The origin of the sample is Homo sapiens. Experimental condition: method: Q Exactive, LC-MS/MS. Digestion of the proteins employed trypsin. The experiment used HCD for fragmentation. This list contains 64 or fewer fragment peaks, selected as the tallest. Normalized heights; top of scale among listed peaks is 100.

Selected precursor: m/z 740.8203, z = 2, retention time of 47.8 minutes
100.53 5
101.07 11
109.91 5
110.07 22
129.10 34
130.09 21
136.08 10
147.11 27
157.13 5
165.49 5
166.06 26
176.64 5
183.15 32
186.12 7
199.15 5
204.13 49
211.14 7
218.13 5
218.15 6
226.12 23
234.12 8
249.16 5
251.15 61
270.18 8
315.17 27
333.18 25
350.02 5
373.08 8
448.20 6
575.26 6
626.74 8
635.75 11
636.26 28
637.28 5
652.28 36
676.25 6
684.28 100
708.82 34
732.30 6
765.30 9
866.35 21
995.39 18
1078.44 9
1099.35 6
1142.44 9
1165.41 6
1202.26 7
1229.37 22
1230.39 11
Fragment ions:
147.11,y1 +K
204.13,y2 +G
333.18,y3 +E
448.20,y4 +D
636.26,y6 +GM
765.30,y7 +E
866.35,y8 +T
995.39,y9 +E
1142.44,y10 +M(ox)
635.75,y11(2+) +Q
684.28,y12(2+) +P
211.14,b2 +LP
129.10,y1-H2O
130.09,y1-NH3
186.12,y2-H2O
315.17,y3-H2O
1078.44,y10-CH4SO
626.74,y11-H2O(2+)
652.28,y12-CH4SO(2+)
183.15,a2
708.82,prec-CH4SO(2+)
732.30,prec-NH3(2+)
226.12,internal PQ
101.07,immonium Q
Proposed peptides:
* LPQM(ox)ETEGMDEGK (high)
PTMs: oxidation on M4; Theoretical neutral mass: 1479.6221 Da; Mass error: +2.6 ppm; Intensity explained: 68%; Bonds covered: 11 of 12; From protein: E3 ubiquitin-protein ligase UBR4 (UBR4, Q5T4S7); Position in protein: 2596-2608; Species: Homo sapiens; Measured neutral mass: 1479.626 Da; Stretches of unproven order: G8-M9